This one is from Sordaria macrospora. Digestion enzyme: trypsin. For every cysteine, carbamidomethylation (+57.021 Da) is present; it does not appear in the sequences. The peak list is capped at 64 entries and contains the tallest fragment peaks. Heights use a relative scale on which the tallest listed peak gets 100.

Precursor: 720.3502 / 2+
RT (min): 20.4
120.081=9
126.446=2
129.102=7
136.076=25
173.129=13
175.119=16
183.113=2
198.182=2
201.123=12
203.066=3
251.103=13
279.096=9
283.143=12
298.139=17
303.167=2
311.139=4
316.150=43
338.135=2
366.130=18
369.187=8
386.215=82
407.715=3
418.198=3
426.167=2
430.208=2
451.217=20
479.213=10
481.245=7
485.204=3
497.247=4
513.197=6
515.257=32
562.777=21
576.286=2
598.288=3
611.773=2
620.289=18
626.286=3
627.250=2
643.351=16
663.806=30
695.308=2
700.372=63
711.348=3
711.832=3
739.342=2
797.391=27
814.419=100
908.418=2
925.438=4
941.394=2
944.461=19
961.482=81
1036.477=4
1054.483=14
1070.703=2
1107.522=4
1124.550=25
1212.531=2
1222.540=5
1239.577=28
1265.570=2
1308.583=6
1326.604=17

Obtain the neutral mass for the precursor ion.
The value is 1438.686 Da, the product of (m/z − 1.00728) and 2.

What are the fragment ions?
| m/z | ion |
|---|---|
| 120.081 | immonium F |
| 136.076 | immonium Y |
| 173.129 | a2+ |
| 175.119 | y1+ |
| 183.113 | b2-H2O+ |
| 201.123 | b2+ |
| 203.066 | int SD |
| 251.103 | int DY-CO |
| 279.096 | int DY |
| 283.143 | int YF-CO |
| 298.139 | b3-H2O+ |
| 311.139 | int YF |
| 316.150 | b3+ |
| 366.130 | int SDY |
| 369.187 | y3-NH3+ |
| 386.215 | y3+ |
| 407.715 | y7++ |
| 426.167 | int DYF |
| 451.217 | a4+ |
| 479.213 | b4+ |
| 481.245 | y8++ |
| 497.247 | y4-H2O+ |
| 513.197 | int SDYF |
| 515.257 | y4+ |
| 562.777 | y9++ |
| 598.288 | a5+ |
| 611.773 | y10-NH3++ |
| 620.289 | y10++ |
| 626.286 | b5+ |
| 643.351 | y5+ |
| 663.806 | y11++ |
| 700.372 | y6+ |
| 711.348 | parent-H2O++ |
| 711.832 | parent-NH3++ |
| 797.391 | y7-NH3+ |
| 814.419 | y7+ |
| 908.418 | b8-NH3+ |
| 925.438 | b8+ |
| 944.461 | y8-NH3+ |
| 961.482 | y8+ |
| 1036.477 | b9-H2O+ |
| 1054.483 | b9+ |
| 1107.522 | y9-NH3+ |
| 1124.550 | y9+ |
| 1222.540 | y10-NH3+ |
| 1239.577 | y10+ |
| 1265.570 | b11+ |
| 1308.583 | y11-H2O+ |
| 1326.604 | y11+ |

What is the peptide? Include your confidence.
ISDYFNGKEPNR
Est. probability: 99%